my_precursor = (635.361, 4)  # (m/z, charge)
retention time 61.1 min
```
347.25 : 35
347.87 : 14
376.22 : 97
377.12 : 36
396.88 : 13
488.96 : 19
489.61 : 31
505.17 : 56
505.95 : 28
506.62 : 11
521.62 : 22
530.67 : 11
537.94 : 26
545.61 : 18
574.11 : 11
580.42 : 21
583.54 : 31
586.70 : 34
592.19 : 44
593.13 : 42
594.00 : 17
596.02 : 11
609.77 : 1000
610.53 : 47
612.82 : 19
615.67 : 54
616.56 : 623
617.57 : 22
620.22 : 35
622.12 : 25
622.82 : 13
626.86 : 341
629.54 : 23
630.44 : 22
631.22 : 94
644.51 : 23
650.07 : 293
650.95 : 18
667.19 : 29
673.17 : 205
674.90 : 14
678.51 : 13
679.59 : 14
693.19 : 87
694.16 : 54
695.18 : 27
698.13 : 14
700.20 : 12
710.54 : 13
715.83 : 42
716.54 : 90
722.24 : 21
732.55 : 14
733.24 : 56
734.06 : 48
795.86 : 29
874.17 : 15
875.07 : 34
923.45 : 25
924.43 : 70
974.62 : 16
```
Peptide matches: {"[TMT6plex]-K[TMT6plex]LGESC[Carbamidomethyl]IFAPANVTSEK[TMT6plex]": "90%"}
Calculated monoisotopic mass: 2537.4132 Da
Intensity explained: 7%
Cleavages seen: 4 of 16
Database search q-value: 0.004
From protein: 3-hydroxyacyl-CoA dehydrogenase type-2 (Hsd17b10, O08756)
Location: 53-69
Protein's organism: Mus musculus
Order taken from the database: K1-V13
Fragment matches:
mz,ion
376.22,y1
505.17,y2
592.19,y3
693.19,y4
923.45,b13^2

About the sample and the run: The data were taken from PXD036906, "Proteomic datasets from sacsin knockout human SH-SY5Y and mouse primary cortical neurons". Sample from Mus musculus. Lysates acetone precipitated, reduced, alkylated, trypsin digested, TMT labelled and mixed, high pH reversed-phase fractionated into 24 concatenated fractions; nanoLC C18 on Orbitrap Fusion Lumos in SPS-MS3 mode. The sample was digested using trypsin. The method of fragmentation was CID. Low-resolution MS/MS; allow 0.5 m/z on fragment masses.